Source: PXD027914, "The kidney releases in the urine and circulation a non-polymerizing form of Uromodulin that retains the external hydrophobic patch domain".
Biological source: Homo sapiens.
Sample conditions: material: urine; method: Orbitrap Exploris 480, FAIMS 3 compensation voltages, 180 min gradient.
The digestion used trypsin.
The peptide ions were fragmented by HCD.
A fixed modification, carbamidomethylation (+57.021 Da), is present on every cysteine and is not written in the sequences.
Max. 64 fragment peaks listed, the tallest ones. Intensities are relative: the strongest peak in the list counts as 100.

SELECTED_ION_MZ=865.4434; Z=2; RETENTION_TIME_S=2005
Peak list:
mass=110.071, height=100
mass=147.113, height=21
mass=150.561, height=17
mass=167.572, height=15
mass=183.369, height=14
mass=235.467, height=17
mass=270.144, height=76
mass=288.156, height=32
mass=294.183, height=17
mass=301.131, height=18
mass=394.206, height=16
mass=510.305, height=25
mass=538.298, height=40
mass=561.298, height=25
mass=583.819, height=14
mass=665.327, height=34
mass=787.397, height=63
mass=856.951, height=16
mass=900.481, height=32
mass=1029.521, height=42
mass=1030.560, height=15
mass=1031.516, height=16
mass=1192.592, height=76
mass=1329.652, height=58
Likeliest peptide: STVIHYEIPEEREK
Confidence: confident
Other candidates: none
Formula: C76H120N20O26
Error: +2.3 ppm
Matched intensity: 80%
Protein: Protocadherin gamma-C3 (PCDHGC3, Q9UN70)
Location: 30-43
Protein's organism: Homo sapiens
Observed mass: 1728.872 Da
Termini: one end was not made by the enzyme
Order not fixed by the main ion series: S1-V3, P9-E10, E11-E13
What each peak is:
110.071  immonium H
147.113  y1
270.144  b3-H2O
288.156  b3
301.131  int(HY)
510.305  a5
538.298  b5
561.298  y4
665.327  y10++
787.397  y6
900.481  y7
1029.521  y8
1192.592  y9
1329.652  y10